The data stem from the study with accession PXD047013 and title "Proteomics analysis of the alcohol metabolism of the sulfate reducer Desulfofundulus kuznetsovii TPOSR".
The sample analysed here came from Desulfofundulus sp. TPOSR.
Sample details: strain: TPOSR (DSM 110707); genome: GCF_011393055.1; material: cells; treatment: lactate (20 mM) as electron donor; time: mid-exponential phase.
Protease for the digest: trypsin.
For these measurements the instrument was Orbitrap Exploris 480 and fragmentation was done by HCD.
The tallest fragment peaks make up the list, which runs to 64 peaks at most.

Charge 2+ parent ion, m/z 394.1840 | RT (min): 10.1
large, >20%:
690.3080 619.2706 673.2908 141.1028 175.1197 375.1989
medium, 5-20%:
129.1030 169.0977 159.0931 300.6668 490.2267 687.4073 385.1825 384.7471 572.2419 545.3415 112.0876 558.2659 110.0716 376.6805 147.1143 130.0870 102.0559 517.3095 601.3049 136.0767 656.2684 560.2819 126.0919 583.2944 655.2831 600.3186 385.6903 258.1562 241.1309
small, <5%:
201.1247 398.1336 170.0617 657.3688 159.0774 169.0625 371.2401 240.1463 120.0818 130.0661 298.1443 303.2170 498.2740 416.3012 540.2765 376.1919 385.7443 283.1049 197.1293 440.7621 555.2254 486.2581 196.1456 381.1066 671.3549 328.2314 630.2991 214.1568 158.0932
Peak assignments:
175.1197,y1 +R
375.1989,y3 +AE
490.2267,y4 +D
619.2706,y5 +E
690.3080,y6 +A
169.0977,b2 +PA
298.1443,b3 +E
158.0932,y1-NH3
141.1028,a2
385.1825,precursor-H2O++
102.0559,imm. E
112.0876,imm. R-NH3
Sequence: PAEDAER - 98%
Elemental formula: C31H50N10O14
Theoretical neutral mass: 786.3508 Da
Mass error: +3.4 ppm
Observed mass: 786.353 Da
Termini: one end was not made by the enzyme